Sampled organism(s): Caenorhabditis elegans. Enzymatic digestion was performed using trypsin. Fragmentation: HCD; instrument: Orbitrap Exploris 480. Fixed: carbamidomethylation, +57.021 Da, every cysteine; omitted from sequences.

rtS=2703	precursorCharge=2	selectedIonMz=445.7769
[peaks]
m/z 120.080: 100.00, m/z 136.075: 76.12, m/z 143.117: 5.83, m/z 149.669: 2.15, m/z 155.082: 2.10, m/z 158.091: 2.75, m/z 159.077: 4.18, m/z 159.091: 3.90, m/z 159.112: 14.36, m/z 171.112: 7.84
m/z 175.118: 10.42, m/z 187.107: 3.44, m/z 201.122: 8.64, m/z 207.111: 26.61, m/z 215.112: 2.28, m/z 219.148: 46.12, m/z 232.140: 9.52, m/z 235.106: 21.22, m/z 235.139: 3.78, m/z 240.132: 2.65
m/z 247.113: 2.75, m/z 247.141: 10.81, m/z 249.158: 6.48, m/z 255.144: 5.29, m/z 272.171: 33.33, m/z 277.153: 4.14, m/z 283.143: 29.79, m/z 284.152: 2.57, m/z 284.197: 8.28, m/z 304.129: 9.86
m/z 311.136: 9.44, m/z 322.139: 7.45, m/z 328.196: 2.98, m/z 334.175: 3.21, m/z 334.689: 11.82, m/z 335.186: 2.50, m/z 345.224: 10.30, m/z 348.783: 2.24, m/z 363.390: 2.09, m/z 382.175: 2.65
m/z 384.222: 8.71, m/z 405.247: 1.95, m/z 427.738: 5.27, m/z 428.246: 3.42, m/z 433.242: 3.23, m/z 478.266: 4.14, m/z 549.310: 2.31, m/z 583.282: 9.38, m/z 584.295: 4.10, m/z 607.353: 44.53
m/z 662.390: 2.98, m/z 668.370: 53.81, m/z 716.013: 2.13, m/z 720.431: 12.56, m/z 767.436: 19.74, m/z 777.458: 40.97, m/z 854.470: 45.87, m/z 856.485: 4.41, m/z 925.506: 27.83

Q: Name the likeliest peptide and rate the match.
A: LGLYVLGR - almost certain, 99%

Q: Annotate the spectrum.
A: 136.075 is imm Y; 143.117 is a2; 158.091 is y1-NH3; 171.112 is b2; 175.118 is y1; 215.112 is y2-NH3; 232.140 is y2; 284.197 is b3; 328.196 is y3-NH3; 334.175 is int GLY; 345.224 is y3; 433.242 is int GLYV; 607.353 is y5; 720.431 is y6; 777.458 is y7

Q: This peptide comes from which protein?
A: Intron-binding protein aquarius (emb-4, Q9U1Q7), residues 1301 to 1308.

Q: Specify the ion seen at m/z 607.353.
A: That's y5 at m/z 607.353, in other words the last 5 residues (YVLGR), charge 1+.

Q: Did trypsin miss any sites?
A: No site was missed.